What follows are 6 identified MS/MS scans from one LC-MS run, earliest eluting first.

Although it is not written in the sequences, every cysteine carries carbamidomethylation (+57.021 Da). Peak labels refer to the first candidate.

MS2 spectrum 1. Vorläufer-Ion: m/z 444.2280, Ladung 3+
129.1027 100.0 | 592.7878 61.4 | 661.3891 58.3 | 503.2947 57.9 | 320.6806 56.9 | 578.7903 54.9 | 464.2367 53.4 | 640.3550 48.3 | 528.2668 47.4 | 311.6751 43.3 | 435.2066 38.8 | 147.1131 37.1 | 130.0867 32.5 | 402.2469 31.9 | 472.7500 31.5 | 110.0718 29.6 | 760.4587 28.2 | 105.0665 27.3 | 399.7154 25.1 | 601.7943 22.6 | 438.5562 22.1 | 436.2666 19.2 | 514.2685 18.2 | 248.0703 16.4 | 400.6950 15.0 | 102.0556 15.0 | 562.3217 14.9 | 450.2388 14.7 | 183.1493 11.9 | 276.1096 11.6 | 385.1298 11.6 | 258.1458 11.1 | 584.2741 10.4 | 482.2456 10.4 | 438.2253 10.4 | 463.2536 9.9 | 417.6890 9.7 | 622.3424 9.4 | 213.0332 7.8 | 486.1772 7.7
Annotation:
| m/z | ion |
|---|---|
| 147.1131 | y1 +K |
| 399.7154 | b7 2+ |
| 464.2367 | b8 2+ +E |
| 528.2668 | b9 2+ +Q |
| 592.7878 | b10 2+ +E |
| 129.1027 | y1-H2O |
| 130.0867 | y1-NH3 |
| 258.1458 | y2-H2O |
| 578.7903 | y10-H2O 2+ |
| 482.2456 | b4-NH3 |
| 584.2741 | b10-NH3 2+ |
| 438.2253 | prec-H2O 3+ |
| 438.5562 | prec-NH3 3+ |
| 102.0556 | imm. E |
Possible identities:
  RREGLGEEQEK [90%]

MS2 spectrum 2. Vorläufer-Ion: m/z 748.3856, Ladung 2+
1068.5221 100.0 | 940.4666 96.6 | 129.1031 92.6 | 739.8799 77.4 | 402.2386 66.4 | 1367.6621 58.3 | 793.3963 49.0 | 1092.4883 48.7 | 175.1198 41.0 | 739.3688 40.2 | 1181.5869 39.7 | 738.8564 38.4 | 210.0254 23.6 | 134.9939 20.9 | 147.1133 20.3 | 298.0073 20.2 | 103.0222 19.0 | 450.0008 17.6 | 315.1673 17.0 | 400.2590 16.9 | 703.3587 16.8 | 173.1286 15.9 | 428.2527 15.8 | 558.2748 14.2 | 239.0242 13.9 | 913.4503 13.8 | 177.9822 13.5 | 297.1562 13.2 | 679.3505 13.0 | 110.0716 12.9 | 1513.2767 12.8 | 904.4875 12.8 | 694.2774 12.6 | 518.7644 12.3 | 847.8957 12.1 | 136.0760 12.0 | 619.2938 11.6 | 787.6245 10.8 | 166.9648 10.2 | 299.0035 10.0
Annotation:
| m/z | ion |
|---|---|
| 175.1198 | y1 +R |
| 402.2386 | y3 +QV |
| 679.3505 | y5 +NY |
| 793.3963 | y6 +N |
| 940.4666 | y7 +F |
| 1068.5221 | y8 +Q |
| 1181.5869 | y9 +I |
| 1367.6621 | y11 +GE |
| 315.1673 | b3 +KGE |
| 428.2527 | b4 +I |
| 297.1562 | b3-H2O |
| 913.4503 | b8-H2O |
| 400.2590 | a4 |
| 739.3688 | prec-H2O 2+ |
| 739.8799 | prec-NH3 2+ |
| 136.0760 | imm. Y |
Possible identities:
  KGEIQFNNYQVR [99%]

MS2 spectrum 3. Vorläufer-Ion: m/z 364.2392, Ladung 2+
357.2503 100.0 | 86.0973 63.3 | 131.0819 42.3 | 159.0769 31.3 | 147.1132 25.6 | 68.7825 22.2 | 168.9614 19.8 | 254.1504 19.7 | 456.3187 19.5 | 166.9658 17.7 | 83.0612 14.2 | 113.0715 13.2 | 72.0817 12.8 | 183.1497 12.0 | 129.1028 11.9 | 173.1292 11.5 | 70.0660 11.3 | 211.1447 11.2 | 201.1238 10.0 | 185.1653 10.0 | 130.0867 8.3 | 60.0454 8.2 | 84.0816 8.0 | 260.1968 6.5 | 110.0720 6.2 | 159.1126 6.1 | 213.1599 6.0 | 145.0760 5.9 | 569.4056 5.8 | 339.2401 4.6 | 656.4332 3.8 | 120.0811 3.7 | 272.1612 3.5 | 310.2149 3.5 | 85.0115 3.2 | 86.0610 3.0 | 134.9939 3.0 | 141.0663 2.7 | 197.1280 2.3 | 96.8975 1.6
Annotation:
| m/z | ion |
|---|---|
| 147.1132 | y1 +K |
| 260.1968 | y2 +L |
| 357.2503 | y3 +P |
| 456.3187 | y4 +V |
| 569.4056 | y5 +L |
| 656.4332 | y6 +S |
| 159.0769 | b2 +AS |
| 272.1612 | b3 +L |
| 129.1028 | y1-H2O |
| 130.0867 | y1-NH3 |
| 339.2401 | y3-H2O |
| 141.0663 | b2-H2O |
| 254.1504 | b3-H2O |
| 131.0819 | a2 |
| 173.1292 | int(SL-CO) |
| 183.1497 | int(PL-CO) |
| 185.1653 | int(LV-CO) |
| 197.1280 | int(VP) |
| 201.1238 | int(SL) |
| 211.1447 | int(PL) |
| 213.1599 | int(LV) |
| 310.2149 | int(LVP) |
| 60.0454 | imm. S |
| 70.0660 | imm. P |
| 72.0817 | imm. V |
| 84.0816 | imm. K-NH3 |
| 86.0973 | imm. L/I |
Possible identities:
  ASLVPLK [99%]

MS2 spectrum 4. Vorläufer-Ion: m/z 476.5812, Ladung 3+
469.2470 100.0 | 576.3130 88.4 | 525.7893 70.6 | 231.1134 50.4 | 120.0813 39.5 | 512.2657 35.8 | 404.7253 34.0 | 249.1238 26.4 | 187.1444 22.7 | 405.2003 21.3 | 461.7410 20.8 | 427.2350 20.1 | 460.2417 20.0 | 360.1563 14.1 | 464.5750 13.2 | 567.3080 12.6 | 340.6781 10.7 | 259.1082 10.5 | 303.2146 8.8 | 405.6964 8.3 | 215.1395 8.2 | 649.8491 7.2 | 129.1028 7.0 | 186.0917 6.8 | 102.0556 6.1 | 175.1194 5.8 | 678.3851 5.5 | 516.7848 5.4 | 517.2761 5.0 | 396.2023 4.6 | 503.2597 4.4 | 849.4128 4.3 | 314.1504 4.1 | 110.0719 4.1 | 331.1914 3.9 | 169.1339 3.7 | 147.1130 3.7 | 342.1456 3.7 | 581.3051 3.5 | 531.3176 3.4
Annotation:
| m/z | ion |
|---|---|
| 147.1130 | y1 +K |
| 303.2146 | y2 +R |
| 331.1914 | y5 2+ +SRD |
| 404.7253 | y6 2+ +F |
| 469.2470 | y7 2+ +E |
| 525.7893 | y8 2+ +L |
| 576.3130 | y9 2+ +T |
| 649.8491 | y10 2+ +F |
| 129.1028 | y1-H2O |
| 460.2417 | y7-H2O 2+ |
| 516.7848 | y8-H2O 2+ |
| 517.2761 | y8-NH3 2+ |
| 567.3080 | y9-H2O 2+ |
| 259.1082 | b2-H2O |
| 360.1563 | b3-H2O |
| 102.0556 | a1 |
| 249.1238 | a2 |
| 187.1444 | int(TL-CO) |
| 215.1395 | int(TL) |
| 120.0813 | imm. F |
Possible identities:
  EFTLEFSRDRK [99%]

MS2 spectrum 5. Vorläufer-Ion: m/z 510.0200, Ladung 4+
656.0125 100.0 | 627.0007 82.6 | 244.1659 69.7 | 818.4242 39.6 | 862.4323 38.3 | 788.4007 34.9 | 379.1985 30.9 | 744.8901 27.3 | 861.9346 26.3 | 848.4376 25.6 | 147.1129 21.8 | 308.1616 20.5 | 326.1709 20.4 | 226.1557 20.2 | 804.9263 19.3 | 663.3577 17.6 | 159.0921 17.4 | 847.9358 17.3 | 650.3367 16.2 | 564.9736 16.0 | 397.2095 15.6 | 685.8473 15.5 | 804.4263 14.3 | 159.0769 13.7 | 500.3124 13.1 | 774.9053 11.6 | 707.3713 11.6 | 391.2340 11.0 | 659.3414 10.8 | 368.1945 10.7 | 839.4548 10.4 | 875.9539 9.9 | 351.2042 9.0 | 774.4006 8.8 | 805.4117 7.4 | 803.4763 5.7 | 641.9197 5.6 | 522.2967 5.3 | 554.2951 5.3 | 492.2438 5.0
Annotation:
| m/z | ion |
|---|---|
| 147.1129 | y1 +K |
| 244.1659 | y2 +P |
| 391.2340 | y3 +F |
| 554.2951 | y4 +Y |
| 564.9736 | y13 3+ |
| 627.0007 | y14 3+ +W |
| 656.0125 | y15 3+ +S |
| 159.0769 | b2 +AS |
| 685.8473 | b11 2+ |
| 226.1557 | y2-H2O |
| 159.0921 | imm. W |
Possible identities:
  ASWEERDRVIQIYFPK [99%]

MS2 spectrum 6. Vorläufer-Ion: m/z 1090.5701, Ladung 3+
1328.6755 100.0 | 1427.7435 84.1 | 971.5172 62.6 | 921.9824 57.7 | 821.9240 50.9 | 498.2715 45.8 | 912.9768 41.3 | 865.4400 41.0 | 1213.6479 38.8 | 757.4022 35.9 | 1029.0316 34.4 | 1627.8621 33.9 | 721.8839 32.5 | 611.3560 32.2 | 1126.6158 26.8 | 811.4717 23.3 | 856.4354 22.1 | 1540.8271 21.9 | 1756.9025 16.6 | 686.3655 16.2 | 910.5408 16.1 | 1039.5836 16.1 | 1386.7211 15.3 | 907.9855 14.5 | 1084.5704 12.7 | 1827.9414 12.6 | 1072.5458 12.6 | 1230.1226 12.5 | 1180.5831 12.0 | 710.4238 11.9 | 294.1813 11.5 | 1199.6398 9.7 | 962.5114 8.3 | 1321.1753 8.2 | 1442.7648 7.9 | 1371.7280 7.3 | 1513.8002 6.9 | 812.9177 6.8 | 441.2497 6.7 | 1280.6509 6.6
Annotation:
| m/z | ion |
|---|---|
| 294.1813 | y2 +FK |
| 441.2497 | y3 +F |
| 498.2715 | y4 +G |
| 710.4238 | y6 +VI |
| 811.4717 | y7 +T |
| 910.5408 | y8 +V |
| 1039.5836 | y9 +E |
| 1126.6158 | y10 +S |
| 1213.6479 | y11 +S |
| 1328.6755 | y12 +D |
| 1427.7435 | y13 +V |
| 1540.8271 | y14 +L |
| 1627.8621 | y15 +S |
| 1756.9025 | y16 +E |
| 1827.9414 | y17 +A |
| 1199.6398 | b12 |
| 1371.7280 | b14 +TA |
| 686.3655 | b14 2+ |
| 1442.7648 | b15 +A |
| 721.8839 | b15 2+ |
| 1513.8002 | b16 +A |
| 757.4022 | b16 2+ |
| 821.9240 | b17 2+ +E |
| 865.4400 | b18 2+ +S |
| 921.9824 | b19 2+ +L |
| 971.5172 | b20 2+ +V |
| 1029.0316 | b21 2+ +D |
| 1072.5458 | b22 2+ +S |
| 1180.5831 | b24 2+ +SE |
| 1230.1226 | b25 2+ +V |
| 1280.6509 | b26 2+ +T |
| 1386.7211 | b28 2+ +VI |
| 812.9177 | b17-H2O 2+ |
| 856.4354 | b18-H2O 2+ |
| 912.9768 | b19-H2O 2+ |
| 962.5114 | b20-H2O 2+ |
| 1321.1753 | b27-H2O 2+ |
| 1084.5704 | prec-H2O 3+ |
Possible identities:
  KRTGPAATTLSDTAAAESLVDSSEVTVIGFFK [99%]

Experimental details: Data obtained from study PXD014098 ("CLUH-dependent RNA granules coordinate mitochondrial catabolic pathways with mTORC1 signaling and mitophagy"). Source organism: Mus musculus. Sample details: material: primary hepatocytes; genotype: liver-specific Cluh knockout. Protease used: trypsin. Instrument: Q Exactive (fragmentation by HCD).